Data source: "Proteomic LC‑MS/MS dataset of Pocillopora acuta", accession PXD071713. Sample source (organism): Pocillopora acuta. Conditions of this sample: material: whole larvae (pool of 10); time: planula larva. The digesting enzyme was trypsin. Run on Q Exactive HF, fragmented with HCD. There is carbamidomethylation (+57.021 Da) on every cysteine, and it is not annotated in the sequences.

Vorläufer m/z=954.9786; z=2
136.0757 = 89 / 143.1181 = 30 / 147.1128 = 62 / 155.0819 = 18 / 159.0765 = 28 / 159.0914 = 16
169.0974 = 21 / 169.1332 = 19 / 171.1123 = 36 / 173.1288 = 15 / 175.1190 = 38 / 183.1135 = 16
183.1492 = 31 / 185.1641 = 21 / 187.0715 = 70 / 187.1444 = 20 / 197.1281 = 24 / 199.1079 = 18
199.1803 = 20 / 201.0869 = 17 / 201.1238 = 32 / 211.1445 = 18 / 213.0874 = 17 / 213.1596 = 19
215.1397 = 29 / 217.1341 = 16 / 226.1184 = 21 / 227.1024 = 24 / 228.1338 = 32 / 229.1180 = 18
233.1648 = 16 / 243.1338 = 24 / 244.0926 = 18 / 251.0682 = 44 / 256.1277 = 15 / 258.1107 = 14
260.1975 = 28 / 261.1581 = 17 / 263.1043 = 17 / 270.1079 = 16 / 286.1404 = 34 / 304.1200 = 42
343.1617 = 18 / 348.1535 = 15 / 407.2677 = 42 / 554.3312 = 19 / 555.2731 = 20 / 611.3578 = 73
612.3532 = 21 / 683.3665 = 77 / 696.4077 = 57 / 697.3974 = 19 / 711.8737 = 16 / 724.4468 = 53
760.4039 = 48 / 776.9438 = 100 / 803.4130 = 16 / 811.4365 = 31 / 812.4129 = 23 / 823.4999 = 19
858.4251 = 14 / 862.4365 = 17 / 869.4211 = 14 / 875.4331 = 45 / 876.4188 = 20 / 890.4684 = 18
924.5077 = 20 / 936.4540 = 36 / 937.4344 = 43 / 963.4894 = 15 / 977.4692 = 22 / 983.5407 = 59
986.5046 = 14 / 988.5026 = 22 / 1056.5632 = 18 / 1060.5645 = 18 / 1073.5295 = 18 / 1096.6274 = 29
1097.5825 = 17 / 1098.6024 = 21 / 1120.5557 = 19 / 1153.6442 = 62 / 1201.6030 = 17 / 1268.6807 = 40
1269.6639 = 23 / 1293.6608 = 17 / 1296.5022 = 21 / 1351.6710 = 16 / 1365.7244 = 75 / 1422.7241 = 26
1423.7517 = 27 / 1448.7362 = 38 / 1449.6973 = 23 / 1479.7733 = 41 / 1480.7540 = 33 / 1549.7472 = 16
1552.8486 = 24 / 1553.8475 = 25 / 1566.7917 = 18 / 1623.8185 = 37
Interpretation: DAVGSGGPN[Deamidated]GLCVLGFFLK, near certain
PTMs: deamidation on N9; Calculated mass: 1907.9451 Da; Bonds covered: 17 of 18; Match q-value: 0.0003; Source protein: Carbonic anhydrase (PMEA_00002679, A0AAU9WBN4); Position in protein: 130-148; Observed mass: 1907.943 Da
Identified fragments: 147.1128 = y1, 260.1975 = y2, 407.2677 = y3, 554.3312 = y4, 611.3578 = y5, 724.4468 = y6, 823.4999 = y7, 983.5407 = y8, 1096.6274 = y9, 1153.6442 = y10, 1268.6807 = y11, 1365.7244 = y12, 683.3665 = y12^2+, 1422.7241 = y13, 711.8737 = y13^2+, 1479.7733 = y14, 1566.7917 = y15, 1623.8185 = y16, 812.4129 = y16^2+, 187.0715 = b2, 286.1404 = b3, 343.1617 = b4, 803.4130 = y16-18^2+, 159.0765 = a2, 228.1338 = int AVG, 270.1079 = int GPN[Deamidated]